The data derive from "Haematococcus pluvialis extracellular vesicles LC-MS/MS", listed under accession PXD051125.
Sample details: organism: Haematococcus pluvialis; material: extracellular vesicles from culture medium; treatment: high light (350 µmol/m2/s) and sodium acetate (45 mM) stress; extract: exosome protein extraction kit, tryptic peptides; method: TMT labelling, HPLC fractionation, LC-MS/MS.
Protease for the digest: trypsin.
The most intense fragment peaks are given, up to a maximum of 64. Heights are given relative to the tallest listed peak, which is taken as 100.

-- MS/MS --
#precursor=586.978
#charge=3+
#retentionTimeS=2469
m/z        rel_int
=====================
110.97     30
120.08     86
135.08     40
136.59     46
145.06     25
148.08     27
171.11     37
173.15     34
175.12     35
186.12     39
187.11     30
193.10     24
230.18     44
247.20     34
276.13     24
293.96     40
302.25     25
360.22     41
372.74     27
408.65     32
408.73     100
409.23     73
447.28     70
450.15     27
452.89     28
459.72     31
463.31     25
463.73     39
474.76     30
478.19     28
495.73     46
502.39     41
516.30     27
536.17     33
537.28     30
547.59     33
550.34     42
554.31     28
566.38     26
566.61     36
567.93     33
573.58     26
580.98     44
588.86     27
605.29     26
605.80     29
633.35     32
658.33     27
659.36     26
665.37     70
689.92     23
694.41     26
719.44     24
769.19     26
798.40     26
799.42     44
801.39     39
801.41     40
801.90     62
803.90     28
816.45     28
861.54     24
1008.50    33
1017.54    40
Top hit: (tmt)-RAPFDMFDSSK(tmt) - 90%
Calculated mass: 1757.9176 Da | Intensity explained: 23% | Bond coverage: 4 of 10 | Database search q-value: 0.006 | Residues whose order the peaks leave open: R1-D5, M6-F7, S10-K11
Explained peaks: y2+ 463.31, y3+ 550.34, y4+ 665.37, b5+ 816.45, b5++ 408.73, b8++ 605.29, y6-NH3++ 463.73, b5-NH3+ 799.42, p-H2O+++ 580.98, F immonium 120.08, b8++ M+1 605.80